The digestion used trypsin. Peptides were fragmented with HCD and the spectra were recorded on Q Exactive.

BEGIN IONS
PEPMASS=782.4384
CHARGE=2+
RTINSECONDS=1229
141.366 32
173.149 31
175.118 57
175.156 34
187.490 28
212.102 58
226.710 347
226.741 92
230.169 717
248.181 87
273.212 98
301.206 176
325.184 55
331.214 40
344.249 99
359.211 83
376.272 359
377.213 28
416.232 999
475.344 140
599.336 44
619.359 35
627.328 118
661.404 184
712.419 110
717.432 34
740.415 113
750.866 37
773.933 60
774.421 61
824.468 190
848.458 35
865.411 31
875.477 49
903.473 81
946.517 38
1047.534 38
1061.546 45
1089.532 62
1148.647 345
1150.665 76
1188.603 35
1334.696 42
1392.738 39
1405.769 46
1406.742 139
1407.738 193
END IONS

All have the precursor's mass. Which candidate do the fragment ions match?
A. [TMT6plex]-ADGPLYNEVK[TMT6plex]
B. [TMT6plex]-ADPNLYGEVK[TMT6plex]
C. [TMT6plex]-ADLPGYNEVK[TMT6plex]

Select B ([TMT6plex]-ADPNLYGEVK[TMT6plex]). b and y ions matched: 7 for A, 12 for B and 7 for C.

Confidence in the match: 99%
Peak identities:
y1 376.272
y2 475.344
y4 661.404
y5 824.468
y8 1148.647
b1 301.206
b2 416.232
b4 627.328
b5 740.415
b6 903.473
b8 1089.532
b9 1188.603
a1 273.212
a4 599.336
a5 712.419
a6 875.477
a8 1061.546
p-NH3++ 773.933
internal PN 212.102
internal PNL 325.184
whole tag 230.169